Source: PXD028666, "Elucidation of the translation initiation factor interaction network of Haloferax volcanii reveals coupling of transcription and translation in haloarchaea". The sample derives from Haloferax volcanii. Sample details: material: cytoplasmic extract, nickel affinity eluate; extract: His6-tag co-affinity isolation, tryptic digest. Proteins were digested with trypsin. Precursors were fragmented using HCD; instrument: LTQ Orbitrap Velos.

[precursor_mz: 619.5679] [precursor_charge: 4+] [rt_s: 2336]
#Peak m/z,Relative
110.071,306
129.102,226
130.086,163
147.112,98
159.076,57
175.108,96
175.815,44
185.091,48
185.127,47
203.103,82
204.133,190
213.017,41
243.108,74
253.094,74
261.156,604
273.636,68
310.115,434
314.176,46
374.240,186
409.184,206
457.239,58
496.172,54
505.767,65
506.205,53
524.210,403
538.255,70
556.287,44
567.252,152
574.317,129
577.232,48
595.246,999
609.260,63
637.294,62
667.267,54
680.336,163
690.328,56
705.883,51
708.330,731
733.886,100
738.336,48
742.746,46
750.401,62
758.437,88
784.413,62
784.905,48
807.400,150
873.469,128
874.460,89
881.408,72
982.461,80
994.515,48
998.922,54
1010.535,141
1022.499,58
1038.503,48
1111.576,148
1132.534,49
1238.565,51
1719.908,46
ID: DGHVDALVTTGANLTHDAIEAIGGK
Conf.: 0.99
Alternatives: none
Modifications: none; Mass error: +1.0 ppm; Bond coverage: 17 of 24; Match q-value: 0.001; Neutral mass: 2474.242 Da; Stretches of unproven order: D1-H3, G11-L14, A18-I19, E20-A21
Fragment assignments:
147.112  y_1
204.133  y_2
261.156  y_3
374.240  y_4
574.317  y_6
758.437  y_8
873.469  y_9
1010.535  y_10
505.767  y_10 2+
1111.576  y_11
556.287  y_11 2+
733.886  y_15 2+
784.413  y_16 2+
310.115  b_3
409.184  b_4
524.210  b_5
595.246  b_6
708.330  b_7
807.400  b_8
129.102  y_1-H2O
130.086  y_1-NH3
506.205  b_5-H2O
577.232  b_6-H2O
690.328  b_7-H2O
567.252  a_6
680.336  a_7
159.076  internal-TG
175.108  internal-TT-CO
185.091  internal-TT-H2O
185.127  internal-AL
203.103  internal-TT
243.108  internal-GAN
253.094  internal-HD
110.071  imm H